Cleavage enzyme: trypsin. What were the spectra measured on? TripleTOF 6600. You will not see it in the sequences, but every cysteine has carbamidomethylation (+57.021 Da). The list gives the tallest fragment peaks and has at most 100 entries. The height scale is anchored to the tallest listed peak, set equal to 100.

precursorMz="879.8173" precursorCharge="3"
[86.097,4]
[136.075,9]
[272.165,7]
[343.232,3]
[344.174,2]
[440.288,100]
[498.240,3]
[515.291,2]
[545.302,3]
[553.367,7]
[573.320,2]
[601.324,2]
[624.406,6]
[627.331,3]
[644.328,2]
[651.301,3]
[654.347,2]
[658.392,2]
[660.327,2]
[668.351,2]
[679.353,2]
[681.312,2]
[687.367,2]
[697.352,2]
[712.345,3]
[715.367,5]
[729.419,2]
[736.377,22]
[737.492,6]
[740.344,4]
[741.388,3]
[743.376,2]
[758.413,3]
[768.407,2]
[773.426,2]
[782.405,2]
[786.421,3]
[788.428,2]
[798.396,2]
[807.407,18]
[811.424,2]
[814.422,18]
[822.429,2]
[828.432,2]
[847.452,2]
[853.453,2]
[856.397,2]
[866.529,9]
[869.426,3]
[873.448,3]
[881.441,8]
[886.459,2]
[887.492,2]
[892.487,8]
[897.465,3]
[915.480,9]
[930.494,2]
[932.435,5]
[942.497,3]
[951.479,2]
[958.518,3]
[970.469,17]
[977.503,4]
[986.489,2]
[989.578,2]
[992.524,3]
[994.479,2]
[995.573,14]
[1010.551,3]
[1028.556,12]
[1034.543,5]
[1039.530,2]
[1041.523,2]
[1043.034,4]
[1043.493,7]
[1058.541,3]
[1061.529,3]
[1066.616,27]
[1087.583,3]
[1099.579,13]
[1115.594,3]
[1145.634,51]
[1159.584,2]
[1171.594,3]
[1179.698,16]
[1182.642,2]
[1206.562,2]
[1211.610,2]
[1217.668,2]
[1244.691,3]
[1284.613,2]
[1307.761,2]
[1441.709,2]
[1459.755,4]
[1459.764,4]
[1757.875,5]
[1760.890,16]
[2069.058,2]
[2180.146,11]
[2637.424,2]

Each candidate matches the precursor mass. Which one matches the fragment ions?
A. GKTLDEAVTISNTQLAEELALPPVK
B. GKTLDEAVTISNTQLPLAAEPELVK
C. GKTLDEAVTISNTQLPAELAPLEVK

A. b and y ions matched to peaks: 21 for A, 11 for B and 11 for C.

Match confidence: 0.99
Peak annotations: 440.29 (y4+), 1066.62 (y10+), 814.42 (b8+), 1179.70 (y11+), 995.57 (y9+), 1099.58 (b21++), 1028.56 (b10+), 2180.15 (b21-H2O+), 915.48 (b9+), 866.53 (y8+), 553.37 (y5+), 737.49 (y7+), 624.41 (y6+), 1034.54 (b20-NH3++), 715.37 (b7+), 86.10 (imm(L/I)), 1043.03 (b20++), 1010.55 (b10-H2O+), 343.23 (y3+), 897.47 (b9-H2O+), 1115.59 (b11+), 786.42 (b15++), 1441.71 (b14-NH3+), 886.46 (b17++), 644.33 (b6+), 687.37 (a7+), 1211.61 (b12-H2O+), 697.35 (b7-H2O+), 1307.76 (y12+), 1217.67 (y23-H2O++), 2637.42 (precursor+), 515.29 (b5+)